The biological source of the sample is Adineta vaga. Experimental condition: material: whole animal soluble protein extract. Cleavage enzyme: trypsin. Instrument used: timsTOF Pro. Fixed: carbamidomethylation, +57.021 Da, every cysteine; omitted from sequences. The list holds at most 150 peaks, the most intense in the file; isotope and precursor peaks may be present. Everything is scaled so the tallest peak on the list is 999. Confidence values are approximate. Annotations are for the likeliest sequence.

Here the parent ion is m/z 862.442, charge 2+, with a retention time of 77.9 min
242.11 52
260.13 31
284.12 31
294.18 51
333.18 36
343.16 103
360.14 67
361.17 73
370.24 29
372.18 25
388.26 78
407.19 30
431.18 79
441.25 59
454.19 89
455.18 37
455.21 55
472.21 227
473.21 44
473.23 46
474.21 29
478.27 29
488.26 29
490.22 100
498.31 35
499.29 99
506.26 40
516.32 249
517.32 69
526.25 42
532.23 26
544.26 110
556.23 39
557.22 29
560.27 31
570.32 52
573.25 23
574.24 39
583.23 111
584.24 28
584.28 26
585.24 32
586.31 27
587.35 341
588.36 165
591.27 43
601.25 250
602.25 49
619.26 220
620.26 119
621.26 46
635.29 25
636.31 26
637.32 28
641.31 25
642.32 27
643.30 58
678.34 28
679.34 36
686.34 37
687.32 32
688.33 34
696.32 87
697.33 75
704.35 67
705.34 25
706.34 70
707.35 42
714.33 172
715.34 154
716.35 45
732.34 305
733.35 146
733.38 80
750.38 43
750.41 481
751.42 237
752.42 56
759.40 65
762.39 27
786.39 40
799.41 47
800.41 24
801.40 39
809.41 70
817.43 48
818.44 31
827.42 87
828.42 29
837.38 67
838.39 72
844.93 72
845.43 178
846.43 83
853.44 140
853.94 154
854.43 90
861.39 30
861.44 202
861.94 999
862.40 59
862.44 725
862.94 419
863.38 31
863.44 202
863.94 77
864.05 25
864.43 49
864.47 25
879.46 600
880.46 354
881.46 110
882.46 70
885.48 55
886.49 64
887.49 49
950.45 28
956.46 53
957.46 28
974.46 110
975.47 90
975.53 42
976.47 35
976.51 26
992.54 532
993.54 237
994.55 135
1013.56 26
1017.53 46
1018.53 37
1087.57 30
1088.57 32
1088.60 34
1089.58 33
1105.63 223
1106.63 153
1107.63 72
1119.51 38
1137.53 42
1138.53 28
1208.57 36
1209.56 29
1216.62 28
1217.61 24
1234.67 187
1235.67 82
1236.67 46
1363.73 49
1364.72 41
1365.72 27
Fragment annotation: y3 388.26 | y4 516.32 | y5 587.35 | y6 750.41 | y7 879.46 | y8 992.54 | y9 1105.63 | y10 1234.67 | y11 1363.73 | b3 260.13 | b4 361.17 | b5 490.22 | b6 619.26 | b7 732.34 | b8 845.43 | b9 974.46 | b10 1137.53 | b11 1208.57 | y3-18 370.24 | y4-18 498.31 | y4-17 499.29 | y5-17 570.32 | y6-17 733.38 | y8-17 975.53 | y8-17^2 488.26 | y9-17 1088.60 | y13-18^2 759.40 | b3-18 242.11 | b4-18 343.16 | b5-18 472.21 | b6-18 601.25 | b7-18 714.33 | b8-18 827.42 | b9-18 956.46 | b10-18 1119.51 | a4 333.18 | a6 591.27 | a7 704.35 | a8 817.43 | p-18^2 853.44 | p^2 862.44 | int TEE 360.14 | int ATEE 431.18 | b5-18+i 473.21 | b5-18+2i 474.21 | y4+i 517.32 | y5+i 588.36 | b6-18+i 602.25 | b6+i 620.26 | b6+2i 621.26 | b7-18+i 715.34 | b7+i 733.35 | y6+i 751.42 | y6+2i 752.42 | a8+i 818.44 | b8-18+i 828.42 | b8+i 846.43 | p-18^2+i 853.94 | p-18^2+2i 854.43 | p^2+i 862.94 | p^2+2i 863.44 | p^2+3i 863.94 | y7+i 880.46 | y7+2i 881.46 | y7+3i 882.46 | b9-18+i 957.46 | b9+i 975.47 | b9+2i 976.47 | y8+i 993.54 | y8+2i 994.55 | y9+i 1106.63 | y9+2i 1107.63 | b10+i 1138.53 | b11+i 1209.56 | y10+i 1235.67 | y10+2i 1236.67
Call: STATEELLEYAQQLK
Certainty: confident
Modified residues: none; Formula: C75H122N18O28; Intensity explained: 71%; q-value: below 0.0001; Measured neutral mass: 1722.869 Da; Order not shown by the fragments: S1-A3, Q13-K15